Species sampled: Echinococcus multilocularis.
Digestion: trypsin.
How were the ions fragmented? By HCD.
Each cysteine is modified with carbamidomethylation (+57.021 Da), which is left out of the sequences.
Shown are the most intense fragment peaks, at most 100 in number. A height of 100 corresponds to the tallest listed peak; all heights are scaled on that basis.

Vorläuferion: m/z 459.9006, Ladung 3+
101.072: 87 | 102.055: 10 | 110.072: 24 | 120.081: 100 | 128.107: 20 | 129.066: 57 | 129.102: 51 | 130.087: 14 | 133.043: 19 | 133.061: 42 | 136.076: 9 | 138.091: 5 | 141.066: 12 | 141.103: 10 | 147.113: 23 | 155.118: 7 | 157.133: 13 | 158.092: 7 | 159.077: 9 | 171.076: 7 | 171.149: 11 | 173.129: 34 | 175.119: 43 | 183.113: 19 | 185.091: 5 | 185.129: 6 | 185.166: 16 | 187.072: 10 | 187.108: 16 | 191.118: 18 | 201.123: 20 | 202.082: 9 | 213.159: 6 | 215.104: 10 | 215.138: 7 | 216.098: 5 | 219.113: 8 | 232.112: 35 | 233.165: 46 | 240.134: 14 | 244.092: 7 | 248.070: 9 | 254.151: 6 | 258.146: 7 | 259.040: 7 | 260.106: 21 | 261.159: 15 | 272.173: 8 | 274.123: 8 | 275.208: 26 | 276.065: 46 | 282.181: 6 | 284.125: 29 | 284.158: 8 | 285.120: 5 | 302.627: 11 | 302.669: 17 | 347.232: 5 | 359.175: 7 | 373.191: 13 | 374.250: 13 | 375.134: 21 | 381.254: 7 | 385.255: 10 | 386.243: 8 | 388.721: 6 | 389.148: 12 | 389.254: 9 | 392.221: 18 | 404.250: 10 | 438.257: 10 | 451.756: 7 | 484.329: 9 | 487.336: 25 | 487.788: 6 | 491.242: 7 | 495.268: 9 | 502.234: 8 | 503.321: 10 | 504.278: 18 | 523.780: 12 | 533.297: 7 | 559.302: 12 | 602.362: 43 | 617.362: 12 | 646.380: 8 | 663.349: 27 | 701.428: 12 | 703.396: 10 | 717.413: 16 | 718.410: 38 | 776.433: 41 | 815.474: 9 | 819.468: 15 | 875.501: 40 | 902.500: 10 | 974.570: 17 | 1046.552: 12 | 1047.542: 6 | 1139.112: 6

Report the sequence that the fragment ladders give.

From precursor m/z 459.9006 and charge 3+, the neutral mass comes to 1376.680 Da.

Stepping through the y ions from the C-terminus, beginning from water plus a proton (19.018):
y1 147.113: +128.095 = K
y2 275.208: +128.095 = K
y3 404.250: +129.042 = E
y4 503.321: +99.071 = V
y5 663.349: +160.028 = C(+57.02)
y6 776.433: +113.084 = L/I
y7 875.501: +99.068 = V
y8 974.570: +99.069 = V
Gap between the last y ion and the whole peptide (MH+): 403.12 = a gap, not read here

In the b series, reading runs from the N-terminus and begins at a proton (1.007):
b? 129.066: +128.059 = possibly Q, or A + G
b? 244.092: +115.026 = D

Given the precursor mass, the b ion at 244.092 and the y ion at 974.570 break bonds that are 160.03 apart: C(+57.02)

Partial sequence: <gap 128.059>DCVVLCVEKK. I and L are not distinguished.

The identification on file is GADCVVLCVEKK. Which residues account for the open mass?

128.059 Da is GA, whose residues add up to 128.059.
Its calculated mass is 1376.679 Da, and the precursor gives 1376.680.

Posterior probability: 99%
Fragment annotation:
a2	101.072
Imm-E	102.055
b2	129.066
y1-H2O	129.102
y1-NH3	130.087
Imm-C(cam)	133.043
y1	147.113
a3	216.098
b3	244.092
y2	275.208
int(CVV)	359.175
int(VLC)	373.191
int(DCV)	375.134
y3-H2O	386.243
y6++	388.721
int(CVE)	389.148
y3	404.250
y7++	438.257
y8++	487.788
int(LCVE)	502.234
y4	503.321
y5	663.349
y6	776.433
y7	875.501
y8	974.570
Likely also present: IFAGSSNVDLAKR [z=3] - y1 175.119, b2 261.159, y3 374.250, y4 487.336, y5 602.362, y6 701.428, y7 815.474, y8 902.500, y10 1046.552